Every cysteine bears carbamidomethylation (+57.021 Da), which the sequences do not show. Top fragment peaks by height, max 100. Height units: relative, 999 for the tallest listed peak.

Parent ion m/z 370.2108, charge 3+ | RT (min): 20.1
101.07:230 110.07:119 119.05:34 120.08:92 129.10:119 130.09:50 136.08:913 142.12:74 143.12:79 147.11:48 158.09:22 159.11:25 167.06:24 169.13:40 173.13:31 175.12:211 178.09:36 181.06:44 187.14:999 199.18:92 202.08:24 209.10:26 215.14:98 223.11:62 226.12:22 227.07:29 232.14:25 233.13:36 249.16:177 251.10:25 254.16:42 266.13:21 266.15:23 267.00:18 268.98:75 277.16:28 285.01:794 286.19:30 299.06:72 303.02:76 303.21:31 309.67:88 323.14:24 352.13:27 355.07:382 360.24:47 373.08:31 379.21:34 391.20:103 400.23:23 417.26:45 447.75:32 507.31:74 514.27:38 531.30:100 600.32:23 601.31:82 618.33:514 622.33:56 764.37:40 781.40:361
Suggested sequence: TLIYSNNKR
Confidence: very high, 99%
Precursor error: +6.2 ppm
Share of listed intensity explained: 57%
Protein: Immmunoglobulin lambda light chain variable region (IGL, A0A0A1E458)
Protein positions: 67-75
Taxon: Equus caballus
Order not shown by the fragments: T1-L2
Marked peaks: 175.12 y1, 303.21 y2, 417.26 y3, 531.30 y4, 266.15 y4^2, 618.33 y5, 309.67 y5^2, 781.40 y6, 391.20 y6^2, 447.75 y7^2, 215.14 b2, 158.09 y1-NH3, 286.19 y2-NH3, 400.23 y3-NH3, 514.27 y4-NH3, 600.32 y5-H2O, 601.31 y5-NH3, 764.37 y6-NH3, 187.14 a2, 202.08 SN internal, 223.11 YS-CO internal, 249.16 IY-CO internal, 251.10 YS internal, 277.16 IY internal, 136.08 immonium Y

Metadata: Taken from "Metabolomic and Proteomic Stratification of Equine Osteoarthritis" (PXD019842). Organism of origin: Equus caballus. Sample details: material: synovial fluid; extract: native (no depletion). The digest was prepared with trypsin. Instrument for these spectra: Q Exactive.